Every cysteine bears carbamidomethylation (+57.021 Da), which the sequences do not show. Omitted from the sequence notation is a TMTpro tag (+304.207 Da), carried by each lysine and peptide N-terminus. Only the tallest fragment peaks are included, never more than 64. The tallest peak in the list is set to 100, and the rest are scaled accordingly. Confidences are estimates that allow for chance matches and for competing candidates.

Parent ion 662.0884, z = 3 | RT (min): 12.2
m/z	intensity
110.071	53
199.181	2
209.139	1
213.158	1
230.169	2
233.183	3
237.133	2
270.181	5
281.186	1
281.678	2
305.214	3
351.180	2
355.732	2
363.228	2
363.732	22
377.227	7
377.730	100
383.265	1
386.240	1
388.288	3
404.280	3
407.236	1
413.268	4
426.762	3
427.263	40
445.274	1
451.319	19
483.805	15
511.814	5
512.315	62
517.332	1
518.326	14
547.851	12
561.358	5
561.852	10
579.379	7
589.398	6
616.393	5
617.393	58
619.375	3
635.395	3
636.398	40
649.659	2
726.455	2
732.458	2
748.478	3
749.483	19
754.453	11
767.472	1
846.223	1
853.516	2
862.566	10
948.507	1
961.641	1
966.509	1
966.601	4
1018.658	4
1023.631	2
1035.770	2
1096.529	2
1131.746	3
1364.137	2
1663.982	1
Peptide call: VNVHVLGVLLGQK - 99%
Molecular formula: C79[13C]14H160N20[15N]4O22; Matched intensity: 84%; Bond coverage: 12 of 12; Source protein: Superkiller complex protein 3 (SKIC3, Q6PGP7); Observed mass: 1983.243 Da
Fragment annotation:
  110.071 H immonium
  209.139 internal VH-CO
  213.158 internal VL
  237.133 internal VH
  270.181 internal VLG
  281.678 y2-NH3++
  305.214 intact tag
  351.180 internal NVH
  377.730 b4++
  383.265 internal LGVL
  404.280 b1
  407.236 internal HVLG
  427.263 b5++
  451.319 y1
  483.805 b6++
  512.315 b7++
  518.326 b2
  561.852 b8++
  579.379 y2
  589.398 a3
  617.393 b3
  619.375 y3-NH3
  636.398 y3
  726.455 a4
  732.458 y4-NH3
  749.483 y4
  754.453 b4
  767.472 b12++
  853.516 b5
  862.566 y5
  961.641 y6
  966.601 b6
  1018.658 y7
  1023.631 b7
  1131.746 y8

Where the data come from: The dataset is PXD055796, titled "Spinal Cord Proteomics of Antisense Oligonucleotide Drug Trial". The origin of the sample is Homo sapiens. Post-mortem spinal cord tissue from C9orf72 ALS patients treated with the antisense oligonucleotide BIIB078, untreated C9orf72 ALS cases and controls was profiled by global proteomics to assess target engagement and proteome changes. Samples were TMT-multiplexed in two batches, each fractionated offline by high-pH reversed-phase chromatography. Experimental condition: run type: fraction series; material: spinal cord tissue; extract: high-pH reversed-phase peptide fraction; fraction: 62. For digestion, trypsin was used. The instrument in this experiment was Orbitrap Astral; ions were fragmented by HCD.